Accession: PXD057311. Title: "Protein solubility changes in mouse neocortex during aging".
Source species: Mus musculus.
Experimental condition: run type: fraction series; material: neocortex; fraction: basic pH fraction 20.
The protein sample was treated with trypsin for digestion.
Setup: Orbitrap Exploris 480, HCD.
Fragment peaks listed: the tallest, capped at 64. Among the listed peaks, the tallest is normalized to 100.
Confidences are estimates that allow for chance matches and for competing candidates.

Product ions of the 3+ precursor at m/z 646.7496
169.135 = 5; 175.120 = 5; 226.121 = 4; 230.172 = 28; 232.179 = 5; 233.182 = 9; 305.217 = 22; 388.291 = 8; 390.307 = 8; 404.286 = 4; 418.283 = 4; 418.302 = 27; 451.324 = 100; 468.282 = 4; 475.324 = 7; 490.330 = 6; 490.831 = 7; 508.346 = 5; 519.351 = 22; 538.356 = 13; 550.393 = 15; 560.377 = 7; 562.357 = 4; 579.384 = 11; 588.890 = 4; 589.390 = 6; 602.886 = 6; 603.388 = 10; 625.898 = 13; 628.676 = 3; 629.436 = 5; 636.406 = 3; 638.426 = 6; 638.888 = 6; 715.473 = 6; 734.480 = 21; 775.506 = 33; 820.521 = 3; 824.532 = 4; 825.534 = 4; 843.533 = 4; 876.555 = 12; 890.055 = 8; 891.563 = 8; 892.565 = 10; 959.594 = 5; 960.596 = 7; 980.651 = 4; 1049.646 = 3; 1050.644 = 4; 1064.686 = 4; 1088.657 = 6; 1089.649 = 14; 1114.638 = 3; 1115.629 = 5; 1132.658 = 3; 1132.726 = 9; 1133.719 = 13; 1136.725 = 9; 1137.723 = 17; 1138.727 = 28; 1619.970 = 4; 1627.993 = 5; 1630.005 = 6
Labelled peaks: tag ion = 305.217, a1 = 390.307, b1 = 418.302, y1 = 451.324, b3^2 = 490.330, y2 = 538.356, b5^2 = 602.886, y4 = 734.480, y6 = 959.594
Likeliest peptide: (+304.21)-LK(+304.21)EPQPVSK(+304.21) (fairly high)
Precursor error: +7.1 ppm
Share of listed intensity explained: 32%
Cleavages seen: 5 of 8
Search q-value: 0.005
Order not shown by the fragments: K2-E3, P4-Q5, P6-V7